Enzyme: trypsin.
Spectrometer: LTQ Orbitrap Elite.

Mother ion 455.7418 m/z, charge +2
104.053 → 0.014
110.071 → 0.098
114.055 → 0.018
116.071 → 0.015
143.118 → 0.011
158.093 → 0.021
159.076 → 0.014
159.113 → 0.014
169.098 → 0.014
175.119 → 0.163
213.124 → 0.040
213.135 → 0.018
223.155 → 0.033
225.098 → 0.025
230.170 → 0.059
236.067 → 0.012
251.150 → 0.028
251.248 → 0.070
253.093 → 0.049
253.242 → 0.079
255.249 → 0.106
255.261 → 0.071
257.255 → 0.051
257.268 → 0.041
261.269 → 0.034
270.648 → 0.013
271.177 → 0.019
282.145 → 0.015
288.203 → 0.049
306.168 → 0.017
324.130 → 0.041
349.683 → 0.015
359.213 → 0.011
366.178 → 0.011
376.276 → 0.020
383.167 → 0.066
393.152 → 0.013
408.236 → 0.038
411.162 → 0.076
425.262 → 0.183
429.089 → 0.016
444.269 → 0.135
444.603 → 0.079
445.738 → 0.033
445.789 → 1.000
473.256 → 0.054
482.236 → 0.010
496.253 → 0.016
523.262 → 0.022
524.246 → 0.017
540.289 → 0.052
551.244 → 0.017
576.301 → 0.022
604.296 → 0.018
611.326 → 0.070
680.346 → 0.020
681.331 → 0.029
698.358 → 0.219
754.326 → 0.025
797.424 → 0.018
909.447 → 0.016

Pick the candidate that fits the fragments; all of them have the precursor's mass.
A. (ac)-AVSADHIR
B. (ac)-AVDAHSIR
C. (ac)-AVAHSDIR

Choice A, (ac)-AVSADHIR. Matched b and y ions stand at 12 for A, 7 for B and 7 for C.

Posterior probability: 99%
Labelled peaks: y1 at 175.119, y2 at 288.203, y3 at 425.262, y4 at 540.289, y4++ at 270.648, y5 at 611.326, y5++ at 306.168, y6 at 698.358, y6++ at 349.683, y7 at 797.424, b1 at 114.055, b2 at 213.124, y1-NH3 at 158.093, y2-NH3 at 271.177, y3-NH3 at 408.236, y4-NH3 at 523.262, y6-H2O at 680.346, y6-NH3 at 681.331, b3-H2O at 282.145, internal-ADH at 324.130, internal-DHI at 366.178, internal-SADH at 411.162, imm(H) at 110.071